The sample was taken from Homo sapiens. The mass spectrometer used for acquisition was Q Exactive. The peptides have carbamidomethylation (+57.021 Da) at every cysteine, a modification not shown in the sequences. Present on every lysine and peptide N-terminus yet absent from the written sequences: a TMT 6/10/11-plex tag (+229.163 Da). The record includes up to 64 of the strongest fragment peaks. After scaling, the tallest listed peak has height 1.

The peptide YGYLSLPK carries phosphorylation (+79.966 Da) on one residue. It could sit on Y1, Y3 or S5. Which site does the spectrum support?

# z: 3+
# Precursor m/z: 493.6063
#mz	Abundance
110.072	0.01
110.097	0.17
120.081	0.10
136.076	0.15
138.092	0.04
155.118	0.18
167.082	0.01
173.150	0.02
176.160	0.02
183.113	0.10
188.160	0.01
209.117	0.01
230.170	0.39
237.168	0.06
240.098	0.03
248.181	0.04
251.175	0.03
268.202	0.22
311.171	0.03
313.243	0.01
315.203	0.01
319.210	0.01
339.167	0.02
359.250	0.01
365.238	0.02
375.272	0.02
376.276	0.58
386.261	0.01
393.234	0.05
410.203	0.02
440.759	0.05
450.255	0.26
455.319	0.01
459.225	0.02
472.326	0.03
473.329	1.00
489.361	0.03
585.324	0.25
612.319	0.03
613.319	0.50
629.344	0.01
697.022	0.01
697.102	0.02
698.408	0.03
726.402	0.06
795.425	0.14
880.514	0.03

The site is S5, and the peptide is written YGYLS[Phospho]LPK. The observation of b3 at 613.319 and b4 at 726.402 is consistent with S5 and inconsistent with Y3. Agreement with b2 at 450.255, b3 at 613.319 and b4 at 726.402 is found for S5 but not for Y1.

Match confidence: 0.99
Matched peaks: imm(Y) = 136.076, whole tag = 230.170, y2(2+) = 237.168, y1-NH3 = 359.250, a1 = 365.238, y1 = 376.276, b1 = 393.234, b2 = 450.255, y2-H2O = 455.319, y2 = 473.329, a3 = 585.324, b3 = 613.319, a4 = 698.408, b4 = 726.402, b5-H3PO4 = 795.425